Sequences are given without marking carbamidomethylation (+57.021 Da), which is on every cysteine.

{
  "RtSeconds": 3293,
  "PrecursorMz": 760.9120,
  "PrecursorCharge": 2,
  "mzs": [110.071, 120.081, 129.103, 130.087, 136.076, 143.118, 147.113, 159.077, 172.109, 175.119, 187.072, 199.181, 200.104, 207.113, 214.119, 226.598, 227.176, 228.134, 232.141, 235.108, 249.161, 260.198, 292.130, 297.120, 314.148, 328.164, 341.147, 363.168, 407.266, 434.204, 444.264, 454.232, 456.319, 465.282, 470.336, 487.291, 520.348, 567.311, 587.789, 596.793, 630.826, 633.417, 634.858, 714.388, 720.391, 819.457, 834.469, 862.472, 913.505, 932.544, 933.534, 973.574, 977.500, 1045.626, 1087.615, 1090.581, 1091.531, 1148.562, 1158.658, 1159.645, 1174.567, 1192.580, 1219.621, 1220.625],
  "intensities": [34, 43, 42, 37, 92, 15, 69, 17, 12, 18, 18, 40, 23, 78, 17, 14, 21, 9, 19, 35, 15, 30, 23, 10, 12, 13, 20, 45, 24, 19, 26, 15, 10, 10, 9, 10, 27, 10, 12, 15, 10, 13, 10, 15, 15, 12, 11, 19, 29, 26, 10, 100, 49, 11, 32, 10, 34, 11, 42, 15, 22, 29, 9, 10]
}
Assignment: AYQANPDQILFLK (99%)
Mods: none
Molecular formula: C71H109N17O20
Theoretical neutral mass: 1519.8035 Da
Mass error: +3.9 ppm
Matched intensity: 60%
Bonds covered: 8 of 12
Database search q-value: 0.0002
Annotation: y8 (973.57); imm Y (136.08); a2 (207.11); y1 (147.11); b3 (363.17); imm F (120.08); y1-H2O (129.10); y10 (1158.66); internal-IL-CO (199.18); y1-NH3 (130.09); b2 (235.11); y9 (1087.62); y2 (260.20); y4 (520.35); y3 (407.27); internal-QA (200.10); internal-YQ (292.13); internal-IL (227.18); internal-PDQ (341.15); b4 (434.20); internal-PDQILF (714.39); internal-PDQI (454.23); internal-QA-CO (172.11); internal-QAN (314.15); y11-H2O^2 (634.86); internal-PDQIL (567.31); y8^2 (487.29)
Likely interfering peptide: VNNFILVTSLGTNK/2 at m/z 760.43, with b2 (214.12); b3 (328.16); y7 (720.39); y8 (819.46); y9 (932.54); y10 (1045.63)

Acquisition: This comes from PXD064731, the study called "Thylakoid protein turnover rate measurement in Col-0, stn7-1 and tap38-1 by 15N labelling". Derived from Arabidopsis thaliana. Experimental condition: strain: Col-0; genotype: wild type; treatment: 15N metabolic labelling. Digestion: trypsin. The mass spectrometer used was Orbitrap Exploris 240, with HCD as the fragmentation method.